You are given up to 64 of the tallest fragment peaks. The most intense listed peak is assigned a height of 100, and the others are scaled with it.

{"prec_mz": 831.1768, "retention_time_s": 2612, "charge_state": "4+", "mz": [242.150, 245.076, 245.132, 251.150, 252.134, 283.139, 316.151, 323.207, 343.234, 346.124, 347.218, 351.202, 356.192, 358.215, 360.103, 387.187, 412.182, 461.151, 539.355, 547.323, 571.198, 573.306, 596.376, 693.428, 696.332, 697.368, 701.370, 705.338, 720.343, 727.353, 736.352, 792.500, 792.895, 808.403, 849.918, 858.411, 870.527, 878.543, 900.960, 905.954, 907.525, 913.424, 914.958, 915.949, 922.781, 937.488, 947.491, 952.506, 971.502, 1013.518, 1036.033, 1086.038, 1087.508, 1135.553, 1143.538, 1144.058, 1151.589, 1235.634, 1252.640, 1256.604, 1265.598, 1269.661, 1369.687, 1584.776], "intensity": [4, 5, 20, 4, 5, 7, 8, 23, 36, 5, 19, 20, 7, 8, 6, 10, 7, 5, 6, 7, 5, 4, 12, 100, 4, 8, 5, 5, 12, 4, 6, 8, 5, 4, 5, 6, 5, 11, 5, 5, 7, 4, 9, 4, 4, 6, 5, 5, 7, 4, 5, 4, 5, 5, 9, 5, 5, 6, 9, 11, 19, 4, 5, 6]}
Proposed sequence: MILTNPEGRKESEETIIQTDEDVPGPVPVK
How sure: 0.99
PTMs: none | Chemical formula: C143H237N37O51S | Theoretical neutral mass: 3320.6810 Da | Error: -0.9 ppm | Intensity explained: 60% | Organism: Homo sapiens | Order taken from the database: M1-I2, T4-N5, P6-E11, S12-T15, D20-E21, P26-V27, P28-K30
Assignments: 242.150: int IQ; 245.076: int DE; 245.132: b2; 252.134: int PGP; 343.234: y3; 346.124: int ESE; 347.218: y7^2+; 351.202: int VPGP; 358.215: b3; 360.103: int DED; 461.151: int TDED; 539.355: y5; 547.323: int PGPVPV; 573.306: b5; 596.376: y6; 693.428: y7; 792.500: y8; 858.411: b15^2+; 905.954: b16-H2O^2+; 907.525: y9; 914.958: b16^2+; 971.502: b17^2+; 1151.589: y11; 1252.640: y12; 1256.604: b22-H2O^2+; 1265.598: b22^2+; 1269.661: b11

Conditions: The origin of the sample is Homo sapiens. Sample details: strain: MDA-MB-231; material: conditioned medium (secretome); method: SILAC, Q Exactive. The protein sample was treated with trypsin for digestion. How were the ions fragmented? By HCD.